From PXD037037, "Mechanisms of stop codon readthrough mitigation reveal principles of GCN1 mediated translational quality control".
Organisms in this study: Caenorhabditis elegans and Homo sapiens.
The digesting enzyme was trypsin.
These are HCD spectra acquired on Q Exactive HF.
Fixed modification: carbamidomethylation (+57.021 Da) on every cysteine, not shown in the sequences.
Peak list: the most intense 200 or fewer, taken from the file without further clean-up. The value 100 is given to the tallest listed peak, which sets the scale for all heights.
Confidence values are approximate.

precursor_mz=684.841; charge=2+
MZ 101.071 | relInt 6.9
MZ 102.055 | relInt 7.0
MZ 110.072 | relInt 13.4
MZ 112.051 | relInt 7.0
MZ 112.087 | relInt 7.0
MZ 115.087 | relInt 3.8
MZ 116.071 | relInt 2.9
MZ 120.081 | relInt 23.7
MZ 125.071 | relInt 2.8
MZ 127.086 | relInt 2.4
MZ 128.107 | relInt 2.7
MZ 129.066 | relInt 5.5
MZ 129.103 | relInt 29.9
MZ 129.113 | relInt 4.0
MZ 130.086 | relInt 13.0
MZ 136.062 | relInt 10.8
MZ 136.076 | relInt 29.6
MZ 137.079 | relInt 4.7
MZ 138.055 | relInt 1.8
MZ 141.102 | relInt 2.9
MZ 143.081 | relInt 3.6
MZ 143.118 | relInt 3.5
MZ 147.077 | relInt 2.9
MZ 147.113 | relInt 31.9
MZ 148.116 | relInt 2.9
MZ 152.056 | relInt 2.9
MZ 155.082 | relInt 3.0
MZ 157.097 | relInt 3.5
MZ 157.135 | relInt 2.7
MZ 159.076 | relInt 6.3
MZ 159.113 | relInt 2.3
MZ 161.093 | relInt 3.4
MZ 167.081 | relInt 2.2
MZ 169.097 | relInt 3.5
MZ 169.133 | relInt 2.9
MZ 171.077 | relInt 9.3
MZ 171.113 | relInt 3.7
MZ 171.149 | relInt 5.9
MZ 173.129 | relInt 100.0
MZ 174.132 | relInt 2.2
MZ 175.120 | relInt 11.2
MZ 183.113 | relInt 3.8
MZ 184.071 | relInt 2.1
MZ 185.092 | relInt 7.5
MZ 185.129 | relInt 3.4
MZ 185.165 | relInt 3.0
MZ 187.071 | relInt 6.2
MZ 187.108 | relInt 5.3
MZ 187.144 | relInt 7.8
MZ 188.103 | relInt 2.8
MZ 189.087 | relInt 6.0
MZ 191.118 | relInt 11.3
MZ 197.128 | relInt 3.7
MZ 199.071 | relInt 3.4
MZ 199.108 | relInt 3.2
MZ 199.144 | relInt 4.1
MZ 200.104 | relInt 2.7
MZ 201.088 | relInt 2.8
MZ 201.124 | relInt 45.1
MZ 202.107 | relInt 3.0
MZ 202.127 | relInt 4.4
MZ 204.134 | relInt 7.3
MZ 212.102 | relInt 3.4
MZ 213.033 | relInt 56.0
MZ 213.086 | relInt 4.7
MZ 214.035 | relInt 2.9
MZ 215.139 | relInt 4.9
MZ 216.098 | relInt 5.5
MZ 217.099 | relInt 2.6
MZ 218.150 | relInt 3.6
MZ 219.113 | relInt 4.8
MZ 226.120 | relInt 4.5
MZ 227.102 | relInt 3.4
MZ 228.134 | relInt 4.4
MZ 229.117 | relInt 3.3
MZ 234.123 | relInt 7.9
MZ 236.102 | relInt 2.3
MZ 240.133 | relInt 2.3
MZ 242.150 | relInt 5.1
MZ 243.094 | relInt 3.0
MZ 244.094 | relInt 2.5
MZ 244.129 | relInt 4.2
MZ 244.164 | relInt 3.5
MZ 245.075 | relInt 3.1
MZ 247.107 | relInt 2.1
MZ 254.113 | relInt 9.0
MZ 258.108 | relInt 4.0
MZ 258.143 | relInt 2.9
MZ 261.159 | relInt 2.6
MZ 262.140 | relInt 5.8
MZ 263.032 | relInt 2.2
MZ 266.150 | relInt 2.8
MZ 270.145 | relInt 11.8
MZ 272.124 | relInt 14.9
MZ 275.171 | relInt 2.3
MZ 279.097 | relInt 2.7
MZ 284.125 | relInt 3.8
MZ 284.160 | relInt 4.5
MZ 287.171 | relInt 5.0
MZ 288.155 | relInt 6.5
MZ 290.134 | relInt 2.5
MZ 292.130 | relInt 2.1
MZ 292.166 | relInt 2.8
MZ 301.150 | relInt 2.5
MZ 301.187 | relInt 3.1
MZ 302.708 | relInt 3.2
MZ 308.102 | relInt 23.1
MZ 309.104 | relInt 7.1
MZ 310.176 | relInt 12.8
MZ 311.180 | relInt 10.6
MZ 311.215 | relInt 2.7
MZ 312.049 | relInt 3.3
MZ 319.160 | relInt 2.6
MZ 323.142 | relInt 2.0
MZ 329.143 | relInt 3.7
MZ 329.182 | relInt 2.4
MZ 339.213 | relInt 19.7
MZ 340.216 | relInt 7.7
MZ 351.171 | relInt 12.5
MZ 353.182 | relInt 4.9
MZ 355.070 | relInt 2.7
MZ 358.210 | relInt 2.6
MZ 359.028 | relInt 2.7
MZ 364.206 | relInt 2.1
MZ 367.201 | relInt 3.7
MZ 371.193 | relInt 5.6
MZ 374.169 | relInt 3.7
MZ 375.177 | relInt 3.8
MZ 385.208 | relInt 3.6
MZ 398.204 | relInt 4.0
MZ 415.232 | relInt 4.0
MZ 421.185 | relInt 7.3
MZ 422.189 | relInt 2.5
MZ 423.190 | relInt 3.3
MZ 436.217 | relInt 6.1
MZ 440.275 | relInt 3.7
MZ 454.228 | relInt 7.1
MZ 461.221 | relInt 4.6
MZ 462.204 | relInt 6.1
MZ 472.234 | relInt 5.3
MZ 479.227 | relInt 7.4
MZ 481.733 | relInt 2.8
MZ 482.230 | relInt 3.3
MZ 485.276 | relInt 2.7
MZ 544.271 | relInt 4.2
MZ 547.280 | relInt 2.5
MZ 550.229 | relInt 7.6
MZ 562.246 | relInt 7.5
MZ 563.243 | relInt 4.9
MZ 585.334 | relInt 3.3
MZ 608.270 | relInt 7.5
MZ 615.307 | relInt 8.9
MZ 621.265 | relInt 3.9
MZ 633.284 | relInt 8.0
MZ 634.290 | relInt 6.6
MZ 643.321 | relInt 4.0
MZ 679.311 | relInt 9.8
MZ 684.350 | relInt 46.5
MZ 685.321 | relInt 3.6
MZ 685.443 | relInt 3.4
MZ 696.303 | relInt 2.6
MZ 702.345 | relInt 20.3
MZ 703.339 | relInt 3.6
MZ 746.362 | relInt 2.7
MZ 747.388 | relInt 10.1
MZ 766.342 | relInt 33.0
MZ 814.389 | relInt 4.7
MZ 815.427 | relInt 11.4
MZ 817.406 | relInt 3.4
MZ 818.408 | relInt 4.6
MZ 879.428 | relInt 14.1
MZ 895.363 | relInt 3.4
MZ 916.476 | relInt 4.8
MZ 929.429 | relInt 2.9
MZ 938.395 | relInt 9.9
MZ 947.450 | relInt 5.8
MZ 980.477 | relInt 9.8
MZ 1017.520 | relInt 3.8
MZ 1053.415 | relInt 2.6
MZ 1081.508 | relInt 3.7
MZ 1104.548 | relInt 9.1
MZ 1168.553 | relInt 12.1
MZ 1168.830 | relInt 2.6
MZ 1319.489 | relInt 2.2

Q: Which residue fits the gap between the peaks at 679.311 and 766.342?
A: The gap is 87.031, which matches serine (S), residue mass 87.032.

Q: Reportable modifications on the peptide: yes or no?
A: Yes, the following: oxidation on M11.

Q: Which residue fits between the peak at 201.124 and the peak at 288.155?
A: The step is 87.031; serine (S) has residue mass 87.032 and matches it.

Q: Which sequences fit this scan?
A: SISTTLSAEQM[Oxidation]GK
Est. probability: 0.99
Runners-up: none

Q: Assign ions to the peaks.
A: y1 at 147.113 | y2 at 204.134 | y3 at 351.171 | y4 at 479.227 | y5 at 608.270 | y6 at 679.311 | y7 at 766.342 | y8 at 879.428 | y9 at 980.477 | y10 at 1081.508 | y11 at 1168.553 | b2 at 201.124 | b3 at 288.155 | y1-H2O at 129.103 | y1-NH3 at 130.086 | y2-NH3 at 187.108 | y3-CH4SO at 287.171 | y4-CH4SO at 415.232 | y4-H2O at 461.221 | y4-NH3 at 462.204 | y5-CH4SO at 544.271 | y6-CH4SO at 615.307 | y7-CH4SO at 702.345 | y8-CH4SO at 815.427 | y9-CH4SO at 916.476 | y9-H2O²⁺ at 481.733 | y9-NH3²⁺ at 482.230 | y10-CH4SO at 1017.520 | y11-CH4SO at 1104.548 | b2-H2O at 183.113 | b3-H2O at 270.145 | b4-H2O at 371.193 | b5-H2O at 472.234 | b6-H2O at 585.334 | a2 at 173.129 | internal-STT-H2O at 272.124 | internal-STT at 290.134 | internal-AEQ at 329.143 | immonium Q at 101.071 | immonium E at 102.055 | y1+i at 148.116 | a2+i at 174.132 | b2+i at 202.127